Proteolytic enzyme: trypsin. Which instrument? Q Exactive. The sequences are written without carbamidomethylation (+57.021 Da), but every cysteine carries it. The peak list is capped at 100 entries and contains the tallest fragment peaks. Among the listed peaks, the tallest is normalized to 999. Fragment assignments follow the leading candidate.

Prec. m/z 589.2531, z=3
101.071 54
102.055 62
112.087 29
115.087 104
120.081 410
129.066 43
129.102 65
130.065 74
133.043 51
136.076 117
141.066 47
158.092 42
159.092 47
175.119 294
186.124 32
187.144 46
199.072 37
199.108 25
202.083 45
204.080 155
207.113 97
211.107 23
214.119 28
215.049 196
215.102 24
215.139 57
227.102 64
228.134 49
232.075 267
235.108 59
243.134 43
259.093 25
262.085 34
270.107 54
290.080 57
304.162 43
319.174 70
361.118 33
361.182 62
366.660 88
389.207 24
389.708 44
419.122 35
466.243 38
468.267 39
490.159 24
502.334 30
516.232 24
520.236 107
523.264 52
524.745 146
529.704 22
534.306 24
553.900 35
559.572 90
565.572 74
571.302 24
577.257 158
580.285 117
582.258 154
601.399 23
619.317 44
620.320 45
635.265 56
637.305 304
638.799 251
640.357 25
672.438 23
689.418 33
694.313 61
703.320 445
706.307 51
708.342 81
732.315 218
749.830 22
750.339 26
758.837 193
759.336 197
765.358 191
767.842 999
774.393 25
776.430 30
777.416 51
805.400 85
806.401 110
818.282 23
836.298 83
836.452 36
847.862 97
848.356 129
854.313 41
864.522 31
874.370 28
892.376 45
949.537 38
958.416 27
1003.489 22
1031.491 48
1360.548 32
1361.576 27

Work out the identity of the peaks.
175.119 y1+; 361.182 y3+; 577.257 y5+; 706.307 y6+; 892.376 y7+; 524.745 y8++; 582.258 y9++; 638.799 y10++; 703.320 y11++; 767.842 y12++; 847.862 y13++; 565.572 y13+++; 232.075 b2+; 361.118 b3+; 490.159 b4+; 874.370 b7+; 158.092 y1-NH3+; 516.232 y8-NH3++; 694.313 y11-H2O++; 758.837 y12-H2O++; 759.336 y12-NH3++; 204.080 a2+; 215.139 internal EI-CO; 243.134 internal EI; 259.093 internal EE; 262.085 internal CE-CO; 290.080 internal CE; 419.122 internal CEE; 571.302 internal IDRW; 102.055 immonium E; 112.087 immonium R-NH3; 133.043 immonium C(cam); 159.092 immonium W; 848.356 y13++ M+1

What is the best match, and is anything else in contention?
ACEEIDRWESEADR
Assignment confidence: 0.99